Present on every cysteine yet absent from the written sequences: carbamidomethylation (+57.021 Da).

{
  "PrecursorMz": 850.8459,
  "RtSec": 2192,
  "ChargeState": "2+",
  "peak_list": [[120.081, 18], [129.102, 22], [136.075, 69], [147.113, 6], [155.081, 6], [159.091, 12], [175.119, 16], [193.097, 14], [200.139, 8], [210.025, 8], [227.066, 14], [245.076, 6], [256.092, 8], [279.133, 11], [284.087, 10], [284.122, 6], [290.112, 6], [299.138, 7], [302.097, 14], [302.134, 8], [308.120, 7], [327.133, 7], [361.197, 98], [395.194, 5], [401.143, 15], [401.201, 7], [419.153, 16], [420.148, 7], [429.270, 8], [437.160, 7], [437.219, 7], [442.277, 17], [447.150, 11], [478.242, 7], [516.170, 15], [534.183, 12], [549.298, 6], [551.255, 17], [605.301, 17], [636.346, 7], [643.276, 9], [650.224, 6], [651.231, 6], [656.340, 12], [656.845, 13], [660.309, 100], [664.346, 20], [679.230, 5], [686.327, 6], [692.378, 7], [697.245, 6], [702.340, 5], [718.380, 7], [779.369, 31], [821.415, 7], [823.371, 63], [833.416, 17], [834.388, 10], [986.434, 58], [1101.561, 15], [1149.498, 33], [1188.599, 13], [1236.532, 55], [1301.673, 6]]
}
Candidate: EDGYSYYYPSDWR
Est. probability: 0.99
Alternatives: none
Modified residues: none
Chemical formula: C79H97N17O26
Theoretical neutral mass: 1699.6791 Da
Error: -1.1 ppm
Explained intensity: 56%
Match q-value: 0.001
Residues the ladder does not order: E1-D2, P9-D11
Fragment assignments:
y1	175.119
y2	361.197
y5	660.309
y6	823.371
y7	986.434
y8	1149.498
y9	1236.532
b2	245.076
b3	302.097
y5-NH3	643.276
b2-H2O	227.066
b3-H2O	284.087
b4-H2O	447.150
b5-H2O	534.183
b6-H2O	697.245
int. YY-CO	299.138
int. YY	327.133
imm(Y)	136.075
imm(W)	159.091

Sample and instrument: The biological material was derived from Arabidopsis thaliana. Experimental condition: strain: Col-0; genotype: wild type; material: thylakoid grana fraction. Digest: trypsin. Recorded with HCD fragmentation (instrument: Q Exactive).